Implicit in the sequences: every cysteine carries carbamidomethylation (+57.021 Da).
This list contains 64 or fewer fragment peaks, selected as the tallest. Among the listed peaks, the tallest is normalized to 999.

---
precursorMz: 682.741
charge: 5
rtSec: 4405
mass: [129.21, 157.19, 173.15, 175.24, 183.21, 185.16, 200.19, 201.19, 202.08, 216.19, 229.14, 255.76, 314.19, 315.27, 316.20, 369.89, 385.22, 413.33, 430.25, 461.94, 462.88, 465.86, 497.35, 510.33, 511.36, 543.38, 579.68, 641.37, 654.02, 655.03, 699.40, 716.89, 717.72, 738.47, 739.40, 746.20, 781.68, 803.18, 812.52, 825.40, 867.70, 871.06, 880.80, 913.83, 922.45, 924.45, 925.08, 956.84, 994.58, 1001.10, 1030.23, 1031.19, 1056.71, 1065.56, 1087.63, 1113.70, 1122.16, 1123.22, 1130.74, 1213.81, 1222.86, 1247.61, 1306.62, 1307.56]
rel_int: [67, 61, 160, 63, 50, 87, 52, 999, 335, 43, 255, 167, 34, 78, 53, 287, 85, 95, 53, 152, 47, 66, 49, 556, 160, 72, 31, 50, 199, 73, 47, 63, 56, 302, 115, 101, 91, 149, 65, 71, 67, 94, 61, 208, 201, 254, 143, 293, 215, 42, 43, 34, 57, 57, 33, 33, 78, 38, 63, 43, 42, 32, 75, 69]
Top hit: DISNLEENDETRFILSKVPSEAPSPMPTHR, probability 0.99
Modifications: none; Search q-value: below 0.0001; From protein: Sodium-dependent neutral amino acid transporter SLC6A17 (Slc6a17, Q8BJI1); Position in protein: 663-692; Residues the ladder does not order: D1-I2, S3-N4, E7-F13, L15-V18, P19-E21, T28-H29
Fragment annotation:
m/z 201.19: a(2)
m/z 510.33: y(4)
m/z 738.47: y(6)
m/z 956.84: y(25)+++
m/z 369.89: y(6)++
m/z 229.14: b(2)
m/z 924.45: y(17)++
m/z 913.83: y(24)+++
m/z 922.45: y(8)
m/z 654.02: y(12)++
m/z 255.76: y(4)++
m/z 511.36: y(4) iso1
m/z 461.94: y(8)++
m/z 739.40: y(6) iso1
m/z 413.33: y(3)
m/z 1306.62: y(12)
m/z 543.38: b(5)
m/z 825.40: y(7)
m/z 1307.56: y(12) iso1
m/z 867.70: y(16)++
m/z 175.24: y(1)
m/z 430.25: b(4)
m/z 641.37: y(5)
m/z 497.35: y(9)++

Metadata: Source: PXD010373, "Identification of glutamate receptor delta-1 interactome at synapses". Sampled organism(s): Mus musculus. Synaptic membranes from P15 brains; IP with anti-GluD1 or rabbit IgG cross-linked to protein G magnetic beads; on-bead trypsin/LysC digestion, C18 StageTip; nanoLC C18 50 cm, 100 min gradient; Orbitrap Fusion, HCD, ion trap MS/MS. Experimental condition: strain: Swiss; material: brain synaptic membrane fraction; time: postnatal day 15; extract: immunoprecipitation, on-bead tryptic digest. Proteolysis: trypsin. Recorded with HCD fragmentation (instrument: Orbitrap Fusion Lumos). Fragment m/z values are accurate only to about 0.5.